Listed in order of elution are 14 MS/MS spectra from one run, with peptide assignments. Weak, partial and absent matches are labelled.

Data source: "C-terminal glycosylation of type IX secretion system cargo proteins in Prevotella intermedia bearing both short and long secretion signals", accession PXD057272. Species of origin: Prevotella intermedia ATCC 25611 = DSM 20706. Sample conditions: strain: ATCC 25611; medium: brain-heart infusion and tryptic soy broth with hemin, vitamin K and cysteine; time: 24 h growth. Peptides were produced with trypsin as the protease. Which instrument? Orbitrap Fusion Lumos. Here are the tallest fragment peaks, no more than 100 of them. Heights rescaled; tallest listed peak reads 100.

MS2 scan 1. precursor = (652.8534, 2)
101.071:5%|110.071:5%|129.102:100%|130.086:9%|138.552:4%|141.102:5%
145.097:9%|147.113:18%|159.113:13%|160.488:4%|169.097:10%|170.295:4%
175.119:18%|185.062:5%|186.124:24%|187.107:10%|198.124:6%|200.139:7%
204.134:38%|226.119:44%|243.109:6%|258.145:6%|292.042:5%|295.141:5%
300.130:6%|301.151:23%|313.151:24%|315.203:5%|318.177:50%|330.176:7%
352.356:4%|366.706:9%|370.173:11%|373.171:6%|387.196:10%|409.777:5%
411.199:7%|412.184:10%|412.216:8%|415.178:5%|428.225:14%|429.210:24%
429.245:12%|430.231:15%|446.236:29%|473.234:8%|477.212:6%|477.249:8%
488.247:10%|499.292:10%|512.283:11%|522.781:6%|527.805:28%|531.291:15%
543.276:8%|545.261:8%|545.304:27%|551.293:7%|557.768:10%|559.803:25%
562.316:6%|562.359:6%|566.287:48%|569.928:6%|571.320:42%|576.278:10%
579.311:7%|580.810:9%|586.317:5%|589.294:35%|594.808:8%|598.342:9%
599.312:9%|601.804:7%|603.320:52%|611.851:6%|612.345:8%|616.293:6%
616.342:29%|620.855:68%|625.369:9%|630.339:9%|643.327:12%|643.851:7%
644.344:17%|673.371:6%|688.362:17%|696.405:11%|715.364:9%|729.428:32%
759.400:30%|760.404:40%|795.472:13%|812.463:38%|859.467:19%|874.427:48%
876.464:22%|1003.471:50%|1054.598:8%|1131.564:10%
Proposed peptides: no confident match

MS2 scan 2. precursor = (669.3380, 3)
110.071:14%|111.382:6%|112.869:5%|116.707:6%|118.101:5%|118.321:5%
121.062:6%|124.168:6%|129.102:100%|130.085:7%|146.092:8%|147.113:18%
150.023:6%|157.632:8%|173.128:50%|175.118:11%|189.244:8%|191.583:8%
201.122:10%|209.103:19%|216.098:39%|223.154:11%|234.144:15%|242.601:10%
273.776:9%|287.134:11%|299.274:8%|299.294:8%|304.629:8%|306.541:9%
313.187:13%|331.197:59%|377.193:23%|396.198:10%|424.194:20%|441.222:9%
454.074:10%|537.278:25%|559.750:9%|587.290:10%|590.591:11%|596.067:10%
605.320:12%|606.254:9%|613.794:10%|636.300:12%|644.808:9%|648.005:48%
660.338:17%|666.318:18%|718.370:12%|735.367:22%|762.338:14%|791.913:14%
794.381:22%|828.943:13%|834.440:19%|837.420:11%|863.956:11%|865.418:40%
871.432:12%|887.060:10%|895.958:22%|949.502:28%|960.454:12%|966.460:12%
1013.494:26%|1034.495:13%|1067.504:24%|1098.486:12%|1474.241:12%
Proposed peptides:
  SQAHIEAGAKYVVM[Dioxidation]SAPSK, probability 90%
Peak identities:
110.071: immonium H
129.102: y1-H2O
130.085: y1-NH3
147.113: y1
216.098: b2
234.144: y2
287.134: b3
313.187: y3-H2O
331.197: y3
396.198: a4
424.194: b4
537.278: b5
666.318: b6
735.367: y14++
791.913: y15++
794.381: b8
837.420: a9
865.418: b9
895.958: y17++
1013.494: y9

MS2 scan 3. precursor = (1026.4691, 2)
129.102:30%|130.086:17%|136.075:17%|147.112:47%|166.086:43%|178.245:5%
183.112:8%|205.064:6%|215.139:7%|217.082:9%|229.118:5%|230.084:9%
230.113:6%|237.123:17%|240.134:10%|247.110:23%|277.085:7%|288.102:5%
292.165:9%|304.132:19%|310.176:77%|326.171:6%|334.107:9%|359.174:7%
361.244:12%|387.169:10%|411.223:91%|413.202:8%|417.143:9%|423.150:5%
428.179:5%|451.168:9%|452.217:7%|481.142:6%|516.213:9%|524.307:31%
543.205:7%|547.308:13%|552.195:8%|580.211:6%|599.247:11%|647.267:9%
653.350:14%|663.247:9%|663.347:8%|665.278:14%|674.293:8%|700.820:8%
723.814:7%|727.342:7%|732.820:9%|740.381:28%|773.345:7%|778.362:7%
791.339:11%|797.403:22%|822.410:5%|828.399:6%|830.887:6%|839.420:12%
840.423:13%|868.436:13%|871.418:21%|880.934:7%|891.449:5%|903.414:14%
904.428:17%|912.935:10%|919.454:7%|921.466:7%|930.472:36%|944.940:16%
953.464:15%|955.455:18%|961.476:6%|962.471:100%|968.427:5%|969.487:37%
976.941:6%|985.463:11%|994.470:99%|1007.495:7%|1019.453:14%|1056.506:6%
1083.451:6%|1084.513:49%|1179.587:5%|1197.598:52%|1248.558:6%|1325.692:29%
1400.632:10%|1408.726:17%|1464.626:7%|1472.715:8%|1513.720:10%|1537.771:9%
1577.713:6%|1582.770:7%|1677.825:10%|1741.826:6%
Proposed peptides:
  VMGM[Dioxidation]EM[Oxidation]KLDTQSEITYK, probability 65%
  VM[Dioxidation]GMEM[Oxidation]KLDTQSEITYK, probability 25%
These differ only in where the modification sits.
Peak identities (first sequence):
129.102: y1-H2O
130.086: y1-NH3
136.075: immonium Y
147.112: y1
292.165: y2-H2O
310.176: y2
411.223: y3
451.168: b4
481.142: internal MGM[Dioxidation]E
524.307: y4
580.211: b5
653.350: y5
663.247: b6-CH4SO
663.347: y11++
740.381: y6
791.339: b7-CH4SO
868.436: y7
904.428: b8-CH4SO
944.940: y16-CH4SO++
968.427: b8
969.487: y8
976.941: y16++
994.470: prec-CH4SO++
1019.453: b9-CH4SO
1083.451: b9
1084.513: y9
1179.587: y10-H2O
1197.598: y10
1248.558: b11-CH4SO
1325.692: y11
1408.726: y12-CH4SO
1464.626: b13-CH4SO
1472.715: y12
1537.771: y13-CH4SO
1577.713: b14-CH4SO

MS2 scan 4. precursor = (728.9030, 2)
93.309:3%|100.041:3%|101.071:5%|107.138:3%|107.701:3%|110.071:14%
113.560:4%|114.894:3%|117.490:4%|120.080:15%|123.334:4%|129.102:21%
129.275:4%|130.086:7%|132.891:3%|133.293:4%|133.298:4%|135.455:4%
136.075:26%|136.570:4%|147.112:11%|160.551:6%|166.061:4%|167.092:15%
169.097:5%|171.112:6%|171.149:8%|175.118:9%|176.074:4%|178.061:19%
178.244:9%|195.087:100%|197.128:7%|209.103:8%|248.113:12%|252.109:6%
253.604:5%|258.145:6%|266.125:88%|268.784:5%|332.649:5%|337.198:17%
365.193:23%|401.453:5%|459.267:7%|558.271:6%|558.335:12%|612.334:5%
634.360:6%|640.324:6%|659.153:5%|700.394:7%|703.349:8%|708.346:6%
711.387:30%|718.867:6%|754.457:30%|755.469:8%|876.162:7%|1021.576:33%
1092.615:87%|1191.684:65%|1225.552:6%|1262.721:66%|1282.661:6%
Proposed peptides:
  GHAVAN[Ammonia-loss]GLPVVAVNR, probability 70%
  anything else, probability 30%
Peak identities:
110.071: immonium H
167.092: a2
171.112: internal AV
175.118: y1
195.087: b2
197.128: internal PV
209.103: internal HA
248.113: b3-H2O
266.125: b3
337.198: a4
365.193: b4
459.267: y4
558.335: y5
700.394: y14++
703.349: b8
754.457: y7
1021.576: y10
1092.615: y11
1191.684: y12
1262.721: y13

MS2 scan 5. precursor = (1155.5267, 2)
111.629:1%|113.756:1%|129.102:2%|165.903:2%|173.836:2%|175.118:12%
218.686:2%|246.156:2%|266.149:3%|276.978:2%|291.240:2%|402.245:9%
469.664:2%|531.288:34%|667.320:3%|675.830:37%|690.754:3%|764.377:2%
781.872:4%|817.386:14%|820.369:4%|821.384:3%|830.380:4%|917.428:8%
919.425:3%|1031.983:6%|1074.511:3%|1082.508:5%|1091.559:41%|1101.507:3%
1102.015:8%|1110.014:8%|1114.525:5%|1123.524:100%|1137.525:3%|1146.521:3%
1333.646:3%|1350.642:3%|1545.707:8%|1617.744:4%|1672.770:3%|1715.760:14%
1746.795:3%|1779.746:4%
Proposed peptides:
  M[Oxidation]TVEAEAPDFGARAW[Oxidation]DEGVAR, probability 40%
  anything else, probability 60%
Peak identities:
175.118: y1
246.156: y2
402.245: y4
531.288: y5
667.320: y12-NH3++
675.830: y12++
781.872: y14++
817.386: y15++
830.380: y7-H2O
917.428: y17++
919.425: y8
1123.524: prec-CH4SO++
1146.521: prec-H2O++
1350.642: y12
1545.707: y14-NH3
1715.760: b16-CH4SO
1779.746: b16

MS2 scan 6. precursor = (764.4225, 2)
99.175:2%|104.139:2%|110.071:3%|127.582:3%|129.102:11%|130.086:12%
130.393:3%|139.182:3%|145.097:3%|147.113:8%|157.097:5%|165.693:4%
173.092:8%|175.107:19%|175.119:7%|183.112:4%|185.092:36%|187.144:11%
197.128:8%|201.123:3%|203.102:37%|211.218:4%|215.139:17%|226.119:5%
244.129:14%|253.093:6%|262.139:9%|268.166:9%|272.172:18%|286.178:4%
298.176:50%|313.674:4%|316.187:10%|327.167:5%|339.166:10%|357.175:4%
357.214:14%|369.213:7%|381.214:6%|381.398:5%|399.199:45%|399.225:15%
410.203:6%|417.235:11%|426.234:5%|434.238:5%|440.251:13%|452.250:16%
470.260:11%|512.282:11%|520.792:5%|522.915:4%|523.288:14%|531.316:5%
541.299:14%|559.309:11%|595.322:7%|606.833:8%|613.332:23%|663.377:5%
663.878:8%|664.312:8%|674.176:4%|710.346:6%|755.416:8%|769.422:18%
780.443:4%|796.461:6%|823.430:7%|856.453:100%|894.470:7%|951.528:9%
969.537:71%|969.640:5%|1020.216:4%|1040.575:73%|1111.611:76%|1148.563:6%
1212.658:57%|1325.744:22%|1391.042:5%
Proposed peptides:
  TTLTAAISK[Formyl]TLHDK, probability 90%
Peak identities:
110.071: immonium H
129.102: y1-H2O
130.086: y1-NH3
145.097: internal TA-CO
147.113: y1
173.092: internal TA
175.107: a2
183.112: internal IS-H2O
185.092: b2-H2O
187.144: internal TL-CO
197.128: internal TL-H2O
201.123: internal IS
203.102: b2
215.139: internal TL
244.129: y2-H2O
253.093: internal HD
262.139: y2
268.166: internal LTA-H2O
286.178: internal LTA
298.176: b3-H2O
316.187: b3
357.214: internal ISK[Formyl]
399.199: y3
399.225: b4-H2O
417.235: b4
470.260: b5-H2O
512.282: y4
520.792: y9++
531.316: a6
541.299: b6-H2O
559.309: b6
595.322: y5-H2O
606.833: y11++
613.332: y5
663.377: y12++
663.878: y12++ isotope
755.416: prec-H2O++
769.422: y6
856.453: y7
951.528: y8-H2O
969.537: y8
1040.575: y9
1111.611: y10
1212.658: y11
1325.744: y12

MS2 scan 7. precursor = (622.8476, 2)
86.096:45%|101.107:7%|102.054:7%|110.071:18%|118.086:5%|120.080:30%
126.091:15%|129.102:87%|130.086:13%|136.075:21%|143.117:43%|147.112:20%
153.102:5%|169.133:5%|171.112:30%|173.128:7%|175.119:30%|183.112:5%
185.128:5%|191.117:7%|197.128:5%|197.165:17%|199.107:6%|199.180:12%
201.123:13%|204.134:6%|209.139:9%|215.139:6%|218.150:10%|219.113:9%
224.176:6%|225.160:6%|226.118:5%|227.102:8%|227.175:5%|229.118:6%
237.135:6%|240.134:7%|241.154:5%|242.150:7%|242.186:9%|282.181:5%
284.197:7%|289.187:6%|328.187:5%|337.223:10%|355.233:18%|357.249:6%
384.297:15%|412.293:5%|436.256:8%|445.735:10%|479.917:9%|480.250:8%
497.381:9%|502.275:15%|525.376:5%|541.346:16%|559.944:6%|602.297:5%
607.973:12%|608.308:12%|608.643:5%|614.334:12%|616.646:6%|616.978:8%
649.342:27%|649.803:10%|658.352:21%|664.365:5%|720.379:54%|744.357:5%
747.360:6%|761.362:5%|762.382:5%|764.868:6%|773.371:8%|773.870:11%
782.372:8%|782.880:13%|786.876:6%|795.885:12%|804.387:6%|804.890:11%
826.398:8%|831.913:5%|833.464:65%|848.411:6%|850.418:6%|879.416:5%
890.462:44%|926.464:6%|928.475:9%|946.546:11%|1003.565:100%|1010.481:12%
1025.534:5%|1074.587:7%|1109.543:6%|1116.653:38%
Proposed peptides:
  [Acetyl]-KALPEDIFAAK, probability 60%
  K[Acetyl]ALPEDIFAAK, probability 30%
These differ only in where the modification sits.
Peak identities (first sequence):
86.096: immonium L/I
101.107: immonium K
102.054: immonium E
120.080: immonium F
129.102: y1-H2O
130.086: y1-NH3
143.117: a1
147.112: y1
171.112: b1
201.123: y2-NH3
218.150: y2
242.150: b2
282.181: internal ALP
289.187: y3
337.223: b3-H2O
355.233: b3
436.256: y4
445.735: y8++
502.275: y9++
614.334: prec-NH3++
664.365: y6
890.462: y8
1074.587: y10

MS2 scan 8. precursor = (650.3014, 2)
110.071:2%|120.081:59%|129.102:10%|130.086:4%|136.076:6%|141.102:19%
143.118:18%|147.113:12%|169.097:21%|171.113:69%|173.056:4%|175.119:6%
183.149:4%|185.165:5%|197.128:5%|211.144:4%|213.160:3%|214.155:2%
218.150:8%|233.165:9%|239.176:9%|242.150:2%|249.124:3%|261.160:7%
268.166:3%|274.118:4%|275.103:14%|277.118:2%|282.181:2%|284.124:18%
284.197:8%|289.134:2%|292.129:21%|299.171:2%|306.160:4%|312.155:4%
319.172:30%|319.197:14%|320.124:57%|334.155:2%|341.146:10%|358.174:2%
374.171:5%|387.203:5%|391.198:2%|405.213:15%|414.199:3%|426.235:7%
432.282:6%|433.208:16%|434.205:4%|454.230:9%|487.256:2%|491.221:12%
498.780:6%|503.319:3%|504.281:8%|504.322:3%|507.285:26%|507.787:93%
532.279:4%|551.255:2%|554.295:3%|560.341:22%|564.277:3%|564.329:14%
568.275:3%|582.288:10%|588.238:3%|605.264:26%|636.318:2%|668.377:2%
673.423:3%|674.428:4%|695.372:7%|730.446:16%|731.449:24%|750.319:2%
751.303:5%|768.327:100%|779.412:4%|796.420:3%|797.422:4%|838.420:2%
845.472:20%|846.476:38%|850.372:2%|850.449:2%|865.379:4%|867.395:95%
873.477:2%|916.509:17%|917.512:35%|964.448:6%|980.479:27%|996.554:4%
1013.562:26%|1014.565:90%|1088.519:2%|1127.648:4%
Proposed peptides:
  N[Deamidated]GFIVYNGDGSR, probability 99%
Peak identities:
120.081: immonium F
136.076: immonium Y
173.056: b2
175.119: y1
292.129: a3
319.172: y3
320.124: b3
405.213: a4
433.208: b4
434.205: internal VYNG
491.221: y5
504.281: a5
532.279: b5
564.277: y10++
588.238: y6-NH3
605.264: y6
750.319: y7-H2O
751.303: y7-NH3
768.327: y7
850.372: y8-NH3
867.395: y8
980.479: y9

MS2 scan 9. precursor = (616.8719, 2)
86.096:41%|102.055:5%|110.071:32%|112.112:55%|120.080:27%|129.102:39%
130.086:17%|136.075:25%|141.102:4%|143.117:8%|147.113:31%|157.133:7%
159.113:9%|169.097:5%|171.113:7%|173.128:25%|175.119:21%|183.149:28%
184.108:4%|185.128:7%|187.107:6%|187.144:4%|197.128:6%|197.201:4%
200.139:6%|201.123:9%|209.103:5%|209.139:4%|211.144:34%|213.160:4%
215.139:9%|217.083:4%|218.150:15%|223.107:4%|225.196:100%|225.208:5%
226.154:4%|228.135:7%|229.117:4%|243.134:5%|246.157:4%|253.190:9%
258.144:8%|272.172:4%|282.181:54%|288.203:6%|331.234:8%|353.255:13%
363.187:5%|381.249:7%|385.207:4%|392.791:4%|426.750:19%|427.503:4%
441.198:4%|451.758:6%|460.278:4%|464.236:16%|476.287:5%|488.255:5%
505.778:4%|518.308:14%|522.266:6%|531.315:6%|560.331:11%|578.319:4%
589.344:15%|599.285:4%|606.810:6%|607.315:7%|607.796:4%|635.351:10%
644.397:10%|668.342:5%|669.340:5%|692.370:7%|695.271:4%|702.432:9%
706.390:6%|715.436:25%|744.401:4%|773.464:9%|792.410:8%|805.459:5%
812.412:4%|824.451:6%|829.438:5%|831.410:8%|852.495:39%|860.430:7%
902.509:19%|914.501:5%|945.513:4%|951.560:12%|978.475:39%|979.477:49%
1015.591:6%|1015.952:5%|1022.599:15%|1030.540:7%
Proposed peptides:
  [Delta:H(2)C(2)]-LAAVHAIAELAK, probability 80%
  anything else, probability 20%
Peak identities:
86.096: immonium L/I
102.055: immonium E
110.071: immonium H
112.112: a1
129.102: y1-H2O
130.086: y1-NH3
143.117: internal AV-CO
147.113: y1
157.133: internal AI-CO
171.113: internal AV
183.149: a2
185.128: internal AI
200.139: y2-H2O
201.123: y2-NH3
209.103: internal HA
211.144: b2
215.139: internal EL-CO
218.150: y2
243.134: internal EL
282.181: b3
331.234: y3
353.255: a4
381.249: b4
385.207: internal AIAE
426.750: y8++
451.758: b9++
460.278: y4
476.287: y9++
518.308: b5
531.315: y5
589.344: b6
644.397: y6
702.432: b7
715.436: y7
773.464: b8
852.495: y8
902.509: b9
951.560: y9
1015.591: b10
1022.599: y10

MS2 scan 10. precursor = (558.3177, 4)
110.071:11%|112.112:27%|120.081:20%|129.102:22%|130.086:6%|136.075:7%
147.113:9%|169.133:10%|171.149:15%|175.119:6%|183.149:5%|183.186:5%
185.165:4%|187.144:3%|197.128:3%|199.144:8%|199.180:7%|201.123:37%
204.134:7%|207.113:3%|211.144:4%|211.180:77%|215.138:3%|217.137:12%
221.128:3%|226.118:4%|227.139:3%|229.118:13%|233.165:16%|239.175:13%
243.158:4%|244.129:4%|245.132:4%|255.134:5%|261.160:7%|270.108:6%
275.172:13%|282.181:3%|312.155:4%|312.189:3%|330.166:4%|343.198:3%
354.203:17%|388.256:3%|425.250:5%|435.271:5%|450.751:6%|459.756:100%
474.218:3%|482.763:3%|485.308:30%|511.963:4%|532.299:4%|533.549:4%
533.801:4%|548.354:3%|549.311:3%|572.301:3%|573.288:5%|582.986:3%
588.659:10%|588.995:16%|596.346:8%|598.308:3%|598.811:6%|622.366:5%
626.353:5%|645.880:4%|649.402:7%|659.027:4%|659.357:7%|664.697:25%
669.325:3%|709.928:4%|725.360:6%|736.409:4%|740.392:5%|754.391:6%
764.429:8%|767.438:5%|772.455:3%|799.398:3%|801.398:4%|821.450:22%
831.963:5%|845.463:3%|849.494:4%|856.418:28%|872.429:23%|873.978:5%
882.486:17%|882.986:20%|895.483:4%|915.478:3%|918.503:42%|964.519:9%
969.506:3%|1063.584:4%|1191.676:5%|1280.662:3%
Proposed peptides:
  [Delta:H(2)C(2)]-VIDITEDKVKVDLNHPLAGK, probability 80%
  anything else, probability 20%
Peak identities:
110.071: immonium H
129.102: y1-H2O
130.086: y1-NH3
147.113: y1
204.134: y2
211.180: a2
239.175: b2
243.158: y5++
275.172: y3
282.181: internal PLA
312.155: internal DIT-H2O
330.166: internal DIT
343.198: internal DKV
354.203: b3
388.256: y4
425.250: y8++
474.218: internal TEDK
482.763: y9++
485.308: y5
511.963: y14+++
532.299: y10++
588.659: y16+++
588.995: y16+++ isotope
596.346: y11++
622.366: y6
626.353: y17+++
645.880: y12++
664.697: y18+++
709.928: y13++
736.409: y7
767.438: y14++
831.963: y15++
849.494: y8
873.978: y16-NH3++
882.486: y16++
882.986: y16++ isotope
964.519: y9
1063.584: y10
1191.676: y11

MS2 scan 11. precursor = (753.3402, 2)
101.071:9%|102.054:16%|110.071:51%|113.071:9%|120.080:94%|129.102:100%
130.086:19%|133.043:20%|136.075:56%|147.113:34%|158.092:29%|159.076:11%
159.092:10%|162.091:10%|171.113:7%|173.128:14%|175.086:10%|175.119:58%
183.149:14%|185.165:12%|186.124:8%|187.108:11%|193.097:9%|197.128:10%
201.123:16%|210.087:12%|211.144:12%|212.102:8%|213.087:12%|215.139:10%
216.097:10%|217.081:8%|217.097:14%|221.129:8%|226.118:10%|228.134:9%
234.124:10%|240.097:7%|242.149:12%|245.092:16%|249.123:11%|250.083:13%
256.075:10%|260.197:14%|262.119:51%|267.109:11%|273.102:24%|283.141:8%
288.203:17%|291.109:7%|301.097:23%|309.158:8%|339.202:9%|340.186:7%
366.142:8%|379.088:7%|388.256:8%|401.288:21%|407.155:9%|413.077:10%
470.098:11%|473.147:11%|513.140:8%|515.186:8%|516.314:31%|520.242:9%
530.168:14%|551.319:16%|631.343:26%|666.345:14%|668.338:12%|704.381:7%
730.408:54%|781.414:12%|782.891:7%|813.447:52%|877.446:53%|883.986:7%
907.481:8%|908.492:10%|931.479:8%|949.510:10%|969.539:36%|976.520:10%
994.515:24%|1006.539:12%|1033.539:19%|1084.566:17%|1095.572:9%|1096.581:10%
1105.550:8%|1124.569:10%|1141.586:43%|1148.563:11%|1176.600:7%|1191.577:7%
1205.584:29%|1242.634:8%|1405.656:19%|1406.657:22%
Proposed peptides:
  [Delta:H(2)C(2)]-NC[Carbamidomethyl]GDGVM[Oxidation]VDDIIR, probability 90%
Peak identities:
113.071: a1
133.043: immonium C(cam)
158.092: y1-NH3
175.119: y1
273.102: a2
288.203: y2
301.097: b2
401.288: y3
473.147: b4
513.140: b5-NH3
516.314: y4
530.168: b5
631.343: y5
730.408: y6
813.447: y7-CH4SO
877.446: y7
969.539: y9-CH4SO
976.520: y8
1033.539: y9
1084.566: y10-CH4SO
1141.586: y11-CH4SO
1148.563: y10
1205.584: y11

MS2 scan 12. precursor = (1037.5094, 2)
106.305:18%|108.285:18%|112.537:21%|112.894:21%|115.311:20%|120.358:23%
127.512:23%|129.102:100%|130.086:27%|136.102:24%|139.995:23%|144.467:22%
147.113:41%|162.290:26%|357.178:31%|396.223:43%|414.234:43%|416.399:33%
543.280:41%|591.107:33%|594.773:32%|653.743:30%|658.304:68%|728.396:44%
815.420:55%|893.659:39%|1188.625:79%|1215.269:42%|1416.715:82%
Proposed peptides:
  N[Deamidated]GKLEDPMPYLSPDQLQK, probability 90%
Peak identities:
129.102: y1-H2O
130.086: y1-NH3
147.113: y1
357.178: internal DQL
396.223: b4-H2O
414.234: b4
543.280: b5
658.304: b6
728.396: y6
815.420: y7
1188.625: y10
1416.715: y12

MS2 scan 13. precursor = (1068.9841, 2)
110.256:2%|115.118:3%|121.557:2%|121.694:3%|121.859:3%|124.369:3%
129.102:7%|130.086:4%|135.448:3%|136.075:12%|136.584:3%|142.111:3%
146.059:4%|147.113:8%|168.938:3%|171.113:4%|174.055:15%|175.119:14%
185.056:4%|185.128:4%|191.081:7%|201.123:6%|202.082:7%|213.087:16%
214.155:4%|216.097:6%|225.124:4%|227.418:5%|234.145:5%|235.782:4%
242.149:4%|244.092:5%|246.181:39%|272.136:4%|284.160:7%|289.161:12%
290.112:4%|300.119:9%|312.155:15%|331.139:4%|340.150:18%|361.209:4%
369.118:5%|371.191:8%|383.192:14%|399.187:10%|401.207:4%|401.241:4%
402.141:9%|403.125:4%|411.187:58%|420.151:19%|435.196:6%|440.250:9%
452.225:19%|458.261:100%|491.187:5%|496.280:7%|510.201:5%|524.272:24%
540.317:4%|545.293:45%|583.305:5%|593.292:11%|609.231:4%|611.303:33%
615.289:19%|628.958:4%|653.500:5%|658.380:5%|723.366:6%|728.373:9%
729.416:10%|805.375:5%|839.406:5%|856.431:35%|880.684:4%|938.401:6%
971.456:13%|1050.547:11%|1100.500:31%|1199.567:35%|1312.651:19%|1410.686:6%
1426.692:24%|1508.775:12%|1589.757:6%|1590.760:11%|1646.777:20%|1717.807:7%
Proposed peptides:
  NSW[Dioxidation]AGYNLVEDQLYYNR, probability 90%
Peak identities:
136.075: immonium Y
175.119: y1
185.056: b2-NH3
202.082: b2
272.136: y2-NH3
289.161: y2
402.141: b3-H2O
403.125: b3-NH3
420.151: b3
435.196: y3-NH3
452.225: y3
491.187: b4
510.201: internal W[Dioxidation]AGY
615.289: y4
728.373: y5
839.406: y6-NH3
856.431: y6
938.401: b8
971.456: y7
1100.500: y8
1199.567: y9
1312.651: y10
1426.692: y11
1589.757: y12
1646.777: y13
1717.807: y14

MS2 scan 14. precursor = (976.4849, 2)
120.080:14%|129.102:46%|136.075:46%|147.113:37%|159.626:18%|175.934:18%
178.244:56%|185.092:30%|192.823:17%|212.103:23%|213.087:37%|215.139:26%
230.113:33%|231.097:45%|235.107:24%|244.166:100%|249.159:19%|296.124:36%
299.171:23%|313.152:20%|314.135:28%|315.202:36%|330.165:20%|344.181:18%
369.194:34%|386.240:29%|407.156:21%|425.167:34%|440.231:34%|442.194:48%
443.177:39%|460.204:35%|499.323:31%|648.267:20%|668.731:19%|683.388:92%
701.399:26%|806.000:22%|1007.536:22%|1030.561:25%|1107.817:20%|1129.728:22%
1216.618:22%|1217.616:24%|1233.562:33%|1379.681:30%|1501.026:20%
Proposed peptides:
  QTTEIYADSLEW[Oxidation]LAAPK, probability 90%
Peak identities:
129.102: y1-H2O
136.075: immonium Y
147.113: y1
212.103: b2-H2O
213.087: b2-NH3
230.113: b2
231.097: internal TE
235.107: internal YA
244.166: y2
313.152: b3-H2O
314.135: b3-NH3
315.202: y3
330.165: internal SLE
344.181: internal TEI
386.240: y4
442.194: b4-H2O
443.177: b4-NH3
460.204: b4
499.323: y5
701.399: y6
1030.561: y9
1216.618: y11
1217.616: y11 isotope
1233.562: b11-H2O
1379.681: y12